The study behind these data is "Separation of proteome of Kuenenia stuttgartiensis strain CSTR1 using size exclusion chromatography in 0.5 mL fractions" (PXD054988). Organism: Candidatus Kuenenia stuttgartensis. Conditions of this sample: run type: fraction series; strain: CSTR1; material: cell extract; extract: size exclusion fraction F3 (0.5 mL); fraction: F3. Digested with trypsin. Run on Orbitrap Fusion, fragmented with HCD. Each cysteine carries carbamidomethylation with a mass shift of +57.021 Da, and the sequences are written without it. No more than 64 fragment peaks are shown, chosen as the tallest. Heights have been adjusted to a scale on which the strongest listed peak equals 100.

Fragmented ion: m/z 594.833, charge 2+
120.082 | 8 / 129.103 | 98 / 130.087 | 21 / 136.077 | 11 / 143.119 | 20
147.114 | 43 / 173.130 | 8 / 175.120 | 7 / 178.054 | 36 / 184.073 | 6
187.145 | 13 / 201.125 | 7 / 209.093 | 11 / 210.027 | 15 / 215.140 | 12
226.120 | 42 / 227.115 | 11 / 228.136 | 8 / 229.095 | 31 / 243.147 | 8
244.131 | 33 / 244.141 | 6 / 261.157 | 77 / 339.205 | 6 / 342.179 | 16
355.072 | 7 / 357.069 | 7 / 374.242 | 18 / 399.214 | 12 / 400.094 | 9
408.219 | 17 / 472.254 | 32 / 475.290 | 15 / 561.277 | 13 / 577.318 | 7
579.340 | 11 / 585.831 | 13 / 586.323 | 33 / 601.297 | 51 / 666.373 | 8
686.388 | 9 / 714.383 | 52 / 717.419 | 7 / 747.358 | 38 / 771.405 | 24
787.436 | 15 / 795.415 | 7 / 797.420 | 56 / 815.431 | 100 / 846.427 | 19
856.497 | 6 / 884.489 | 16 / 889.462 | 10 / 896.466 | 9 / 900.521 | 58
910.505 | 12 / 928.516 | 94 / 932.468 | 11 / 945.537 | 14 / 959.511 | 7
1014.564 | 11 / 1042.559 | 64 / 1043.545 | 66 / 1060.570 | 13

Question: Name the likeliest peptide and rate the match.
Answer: SRLDEITLNK (prob. 99%)

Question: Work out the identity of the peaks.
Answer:
| m/z | ion |
|---|---|
| 129.103 | y1-H2O |
| 130.087 | y1-NH3 |
| 147.114 | y1 |
| 187.145 | int(IT-CO) |
| 215.140 | int(IT) |
| 227.115 | b2-NH3 |
| 228.136 | int(LN) |
| 243.147 | y2-H2O |
| 244.131 | y2-NH3 |
| 244.141 | b2 |
| 261.157 | y2 |
| 374.242 | y3 |
| 399.214 | b7-H2O 2+ |
| 408.219 | b7 2+ |
| 472.254 | b4 |
| 475.290 | y4 |
| 585.831 | prec-H2O 2+ |
| 586.323 | prec-NH3 2+ |
| 601.297 | b5 |
| 686.388 | a6 |
| 714.383 | b6 |
| 717.419 | y6 |
| 787.436 | a7 |
| 797.420 | b7-H2O |
| 815.431 | b7 |
| 900.521 | a8 |
| 910.505 | b8-H2O |
| 928.516 | b8 |
| 945.537 | y8 |
| 1014.564 | a9 |
| 1042.559 | b9 |
Probable co-eluting peptide: ENQSDISLTESPGHLR, 3+, precursor 594.96. Ions: y1 175.120, y5 579.340, y6 666.373, y7 795.415, y8 896.466